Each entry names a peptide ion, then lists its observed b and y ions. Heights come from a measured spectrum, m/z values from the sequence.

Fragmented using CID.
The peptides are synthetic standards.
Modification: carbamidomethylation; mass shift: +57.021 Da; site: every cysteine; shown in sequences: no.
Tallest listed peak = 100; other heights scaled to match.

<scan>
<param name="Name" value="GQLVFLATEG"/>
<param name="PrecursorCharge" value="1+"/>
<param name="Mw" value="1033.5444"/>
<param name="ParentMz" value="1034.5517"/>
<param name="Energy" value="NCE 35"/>
<mz>545.308 637.319 658.392 729.429 830.477 959.520 977.530</mz>
<abundance>2.4 8.4 13.3 22.9 25.3 100.0 2.4</abundance>
<ion>"b5" "y6" "b6" "b7" "b8" "b9" "y9"</ion>
</scan>

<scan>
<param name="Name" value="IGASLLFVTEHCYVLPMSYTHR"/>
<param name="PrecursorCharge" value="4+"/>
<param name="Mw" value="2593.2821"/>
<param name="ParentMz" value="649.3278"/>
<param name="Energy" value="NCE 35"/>
<mz>242.150 329.182 413.226 442.266 446.211 502.753 521.911 555.350 576.289 598.608 631.631 633.819 663.321 664.837 680.654 702.419 713.834 718.348 746.369 756.043 782.363 785.054 794.361 795.903 808.733 827.740 846.885 852.445 891.414 897.409 946.943 1004.498 1020.477</mz>
<abundance>1.0 1.0 2.0 4.0 20.0 5.0 1.0 3.0 3.0 6.0 4.0 1.0 6.0 3.0 19.0 1.0 2.0 42.0 3.0 10.0 2.0 21.0 2.0 12.0 37.0 100.0 1.0 3.0 19.0 3.0 2.0 3.0 3.0</abundance>
<ion>"b3" "b4" "y3" "b5" "y7++" "y8++" "y12+++" "b6" "y4" "y14+++" "y15+++" "y10++" "y5" "b12++" "y16+++" "b7" "y11++" "y17+++" "b13++" "y18+++" "y12++" "y19+++" "y6" "b14++" "y20+++" "y21+++" "y13++" "b15++" "y7" "y14++" "y15++" "y8" "y16++"</ion>
</scan>

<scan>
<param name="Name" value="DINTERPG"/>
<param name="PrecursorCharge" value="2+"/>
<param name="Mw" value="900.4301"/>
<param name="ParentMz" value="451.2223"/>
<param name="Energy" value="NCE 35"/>
<mz>173.092 229.118 329.193 337.167 343.161 393.709 444.209 458.236 559.283 573.251 673.326 729.353</mz>
<abundance>19.2 38.5 19.2 19.2 15.4 7.7 15.4 19.2 26.9 11.5 100.0 30.8</abundance>
<ion>"y2" "b2" "y3" "y6++" "b3" "y7++" "b4" "y4" "y5" "b5" "y6" "b6"</ion>
</scan>

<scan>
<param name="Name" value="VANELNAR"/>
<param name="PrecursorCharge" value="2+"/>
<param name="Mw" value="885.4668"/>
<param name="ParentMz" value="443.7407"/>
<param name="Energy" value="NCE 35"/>
<mz>171.113 175.119 246.156 285.156 358.688 360.199 394.206 414.198 473.283 527.282 602.326 641.325 712.362 716.369 787.406</mz>
<abundance>26.0 4.0 7.0 8.0 43.0 34.0 7.0 22.0 53.0 12.0 23.0 2.0 2.0 100.0 14.0</abundance>
<ion>"b2" "y1" "y2" "b3" "y6++" "y3" "y7++" "b4" "y4" "b5" "y5" "b6" "b7" "y6" "y7"</ion>
</scan>

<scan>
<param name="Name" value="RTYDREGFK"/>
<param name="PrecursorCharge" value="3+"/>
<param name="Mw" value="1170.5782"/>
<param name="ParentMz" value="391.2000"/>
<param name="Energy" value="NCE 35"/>
<mz>129.582 147.113 258.156 294.181 318.677 346.677 351.203 376.190 411.199 421.219 439.709 457.722 480.245 508.246 513.244 536.246</mz>
<abundance>18.0 9.0 2.2 2.2 29.2 9.0 6.7 11.2 10.1 3.4 23.6 3.4 3.4 4.5 100.0 23.6</abundance>
<ion>"b2++" "y1" "b2" "y2" "y5++" "b5++" "y3" "y6++" "b6++" "b3" "b7++" "y7++" "y4" "y8++" "b8++" "b4"</ion>
</scan>

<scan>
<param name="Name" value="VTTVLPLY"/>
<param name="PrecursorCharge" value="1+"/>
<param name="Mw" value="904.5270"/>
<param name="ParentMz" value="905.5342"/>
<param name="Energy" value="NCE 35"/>
<mz>295.165 302.171 392.218 401.239 505.302 514.324 604.370 611.376 705.418 724.460</mz>
<abundance>3.0 2.0 100.0 6.0 29.0 52.0 2.0 11.0 4.0 41.0</abundance>
<ion>"y2" "b3" "y3" "b4" "y4" "b5" "y5" "b6" "y6" "b7"</ion>
</scan>

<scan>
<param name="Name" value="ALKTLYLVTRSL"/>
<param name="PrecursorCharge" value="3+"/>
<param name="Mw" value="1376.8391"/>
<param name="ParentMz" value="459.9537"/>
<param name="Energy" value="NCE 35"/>
<mz>157.115 185.128 219.134 238.645 288.179 313.223 344.721 345.713 375.235 402.255 414.271 426.253 451.789 476.283 502.313 527.355 575.351 580.364 597.366 623.880 688.435 690.419 803.503</mz>
<abundance>3.3 5.0 5.0 3.3 45.0 13.3 28.3 15.0 20.0 81.7 6.7 6.7 68.3 100.0 15.0 6.7 73.3 18.3 18.3 15.0 11.7 33.3 36.7</abundance>
<ion>"b3++" "b2" "y2" "y4++" "y5++" "b3" "y6++" "b6++" "y3" "b7++" "b4" "y7++" "b8++" "y4" "b9++" "b5" "y5" "b10++" "y10++" "b11++" "y6" "b6" "b7"</ion>
</scan>

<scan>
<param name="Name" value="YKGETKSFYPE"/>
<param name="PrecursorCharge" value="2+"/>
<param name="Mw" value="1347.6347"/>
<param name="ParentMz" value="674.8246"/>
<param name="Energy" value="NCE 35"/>
<mz>245.113 292.166 385.690 408.177 471.240 478.230 529.245 552.772 555.245 579.277 593.293 601.298 642.277 707.372 770.372 871.420 941.473 1000.462 1057.484 1104.536</mz>
<abundance>42.0 9.0 2.0 7.0 3.0 11.0 1.0 16.0 1.0 4.0 11.0 15.0 3.0 6.0 5.0 16.0 11.0 4.0 54.0 100.0</abundance>
<ion>"y2" "b2" "y6++" "y3" "b8++" "b4" "y9++" "b9++" "y4" "b5" "y10++" "b10++" "y5" "b6" "y6" "y7" "b8" "y8" "y9" "b9"</ion>
</scan>

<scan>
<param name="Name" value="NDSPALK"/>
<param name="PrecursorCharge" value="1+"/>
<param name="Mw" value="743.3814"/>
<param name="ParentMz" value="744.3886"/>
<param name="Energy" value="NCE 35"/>
<mz>230.077 260.197 317.109 331.234 414.162 428.287 485.199 515.319 598.283 630.346</mz>
<abundance>2.0 7.0 3.0 5.0 1.0 49.0 11.0 100.0 17.0 4.0</abundance>
<ion>"b2" "y2" "b3" "y3" "b4" "y4" "b5" "y5" "b6" "y6"</ion>
</scan>